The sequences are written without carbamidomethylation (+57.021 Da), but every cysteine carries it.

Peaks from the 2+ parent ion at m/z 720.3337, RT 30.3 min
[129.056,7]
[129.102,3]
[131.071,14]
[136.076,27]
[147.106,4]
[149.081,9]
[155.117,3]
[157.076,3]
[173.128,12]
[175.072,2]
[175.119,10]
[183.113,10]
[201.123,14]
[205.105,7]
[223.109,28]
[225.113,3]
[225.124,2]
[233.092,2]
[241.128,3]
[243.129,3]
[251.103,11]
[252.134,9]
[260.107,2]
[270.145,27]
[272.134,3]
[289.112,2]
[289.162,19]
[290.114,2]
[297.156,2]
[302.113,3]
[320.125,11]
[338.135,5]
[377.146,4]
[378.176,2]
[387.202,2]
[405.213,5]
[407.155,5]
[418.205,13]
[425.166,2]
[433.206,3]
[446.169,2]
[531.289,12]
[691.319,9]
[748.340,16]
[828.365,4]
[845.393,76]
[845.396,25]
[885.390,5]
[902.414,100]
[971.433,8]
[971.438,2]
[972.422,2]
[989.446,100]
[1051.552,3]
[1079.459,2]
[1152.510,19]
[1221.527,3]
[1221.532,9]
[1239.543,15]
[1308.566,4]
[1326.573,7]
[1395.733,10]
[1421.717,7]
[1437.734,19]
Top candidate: LSSYSGPGCIENR
P(correct): 99%
Formula: C59H94N18O22S; Monoisotopic mass: 1438.6511 Da; Precursor mass error: +1.2 ppm; Cleavages seen: 12 of 12; Neutral mass: 1438.653 Da
Peak annotations: 175.119 -> y1, 289.162 -> y2, 418.205 -> y3, 531.289 -> y4, 691.319 -> y5, 748.340 -> y6, 845.393 -> y7, 902.414 -> y8, 989.446 -> y9, 1152.510 -> y10, 1239.543 -> y11, 1326.573 -> y12, 201.123 -> b2, 272.134 -> y2-NH3, 828.365 -> y7-NH3, 885.390 -> y8-NH3, 971.438 -> y9-H2O, 972.422 -> y9-NH3, 1221.532 -> y11-H2O, 1308.566 -> y12-H2O, 183.113 -> b2-H2O, 270.145 -> b3-H2O, 433.206 -> b4-H2O, 173.128 -> a2, 175.072 -> int SS, 223.109 -> int SY-CO, 233.092 -> int SY-H2O, 251.103 -> int SY, 320.125 -> int SSY-H2O, 338.135 -> int SSY, 425.166 -> int SSYS, 136.076 -> Imm-Y

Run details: Sample details: organism: Physcomitrella patens. The sample was digested using trypsin. The measurements were made on Q Exactive.